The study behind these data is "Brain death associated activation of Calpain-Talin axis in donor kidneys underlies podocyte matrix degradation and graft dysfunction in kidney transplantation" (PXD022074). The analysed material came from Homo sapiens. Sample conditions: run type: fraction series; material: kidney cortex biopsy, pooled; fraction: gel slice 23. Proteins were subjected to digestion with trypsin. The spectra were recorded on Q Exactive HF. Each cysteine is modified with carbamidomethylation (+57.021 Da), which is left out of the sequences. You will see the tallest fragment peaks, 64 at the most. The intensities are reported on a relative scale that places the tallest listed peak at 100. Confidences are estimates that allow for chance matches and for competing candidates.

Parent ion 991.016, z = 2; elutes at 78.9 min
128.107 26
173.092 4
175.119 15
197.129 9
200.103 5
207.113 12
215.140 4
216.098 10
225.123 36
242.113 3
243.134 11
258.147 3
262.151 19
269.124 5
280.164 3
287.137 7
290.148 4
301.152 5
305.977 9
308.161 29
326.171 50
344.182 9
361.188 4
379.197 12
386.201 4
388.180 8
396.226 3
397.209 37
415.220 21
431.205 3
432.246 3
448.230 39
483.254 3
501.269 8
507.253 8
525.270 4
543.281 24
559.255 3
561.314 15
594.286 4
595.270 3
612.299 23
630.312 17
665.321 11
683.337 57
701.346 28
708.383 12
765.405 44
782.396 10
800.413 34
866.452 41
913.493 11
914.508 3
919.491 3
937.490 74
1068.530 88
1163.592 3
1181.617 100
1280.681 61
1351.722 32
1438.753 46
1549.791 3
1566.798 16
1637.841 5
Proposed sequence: [Acetyl]-LSTAQSAVLMATGFIWSR - fairly high
PTMs: acetylation on the N-terminus
Molecular formula: C89H141N23O26S
Backbone bonds with an ion: 16 of 17
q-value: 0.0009
Species: Homo sapiens
Precursor neutral mass: 1980.017 Da
Peak assignments: y10 at 1181.617, y9 at 1068.530, y8 at 937.490, y11 at 1280.681, b7-H2O at 683.337, b3-H2O at 326.171, y13 at 1438.753, y6 at 765.405, y7 at 866.452, y3 at 448.230, b4-H2O at 397.209, b2-H2O at 225.123, b8 at 800.413, y12 at 1351.722, b7 at 701.346, a1 at 128.107, b5 at 543.281, b6-H2O at 612.299, b4 at 415.220, y2 at 262.151, b6 at 630.312, y14 at 1566.798, y1 at 175.119, y4 at 561.314, y5 at 708.383, b9 at 913.493, b2 at 243.134, int QS at 216.098, b3 at 344.182, int STAQ at 388.180, int AQS at 287.137, y15 at 1637.841, int AQ at 200.103, int TAQ at 301.152, int AQS-H2O at 269.124, int TA at 173.092, b5-H2O at 525.270, a2 at 215.140, int QSAV at 386.201, y3-NH3 at 431.205, y14-NH3 at 1549.791, int SAV at 258.147